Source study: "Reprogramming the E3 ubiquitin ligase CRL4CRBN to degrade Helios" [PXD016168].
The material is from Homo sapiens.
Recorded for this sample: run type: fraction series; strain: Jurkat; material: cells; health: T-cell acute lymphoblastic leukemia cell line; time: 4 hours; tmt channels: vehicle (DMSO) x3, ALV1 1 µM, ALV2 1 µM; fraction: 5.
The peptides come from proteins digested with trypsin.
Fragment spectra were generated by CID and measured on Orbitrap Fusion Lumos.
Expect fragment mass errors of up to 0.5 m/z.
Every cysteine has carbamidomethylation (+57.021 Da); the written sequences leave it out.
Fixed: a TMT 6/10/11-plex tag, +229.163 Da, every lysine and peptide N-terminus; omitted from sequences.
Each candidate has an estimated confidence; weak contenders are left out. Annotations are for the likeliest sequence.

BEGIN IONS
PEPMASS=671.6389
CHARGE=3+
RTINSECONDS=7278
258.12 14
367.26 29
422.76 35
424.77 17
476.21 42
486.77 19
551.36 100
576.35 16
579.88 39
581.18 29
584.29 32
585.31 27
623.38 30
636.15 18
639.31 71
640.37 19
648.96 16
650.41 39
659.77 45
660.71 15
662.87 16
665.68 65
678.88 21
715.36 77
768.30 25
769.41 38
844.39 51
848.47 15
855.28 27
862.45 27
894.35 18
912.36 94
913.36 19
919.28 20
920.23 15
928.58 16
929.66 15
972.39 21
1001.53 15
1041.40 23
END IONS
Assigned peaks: [(476.21, "y3 +WDR"), (639.31, "y4 +Y"), (768.30, "y5 +E"), (855.28, "y6 +S"), (912.36, "y7 +G"), (1041.40, "y8 +E"), (584.29, "b3 +APW"), (844.39, "b5 +ME"), (972.39, "b6 +Q"), (486.77, "b6^2"), (551.36, "b7^2 +E"), (579.88, "b8^2 +G"), (623.38, "b9^2 +S"), (769.41, "b11^2 +EY"), (862.45, "b12^2 +W"), (894.35, "y7-H2O"), (576.35, "y9-H2O^2"), (678.88, "b10-H2O^2"), (715.36, "b4 or y11^2"), (665.68, "p-H2O^3"), (640.37, "y4 iso1"), (913.36, "y7 iso1")]
Ranked matches:
* APWMEQEGSEYWDR (0.99)
Modified residues: only the fixed ones; Formula: C87[13C]4H126N21[15N]O28S; Backbone bonds with an ion: 9 of 13; Protein match: HLA class I histocompatibility antigen, alpha chain E (HLA-E, P13747); Measured neutral mass: 2011.895 Da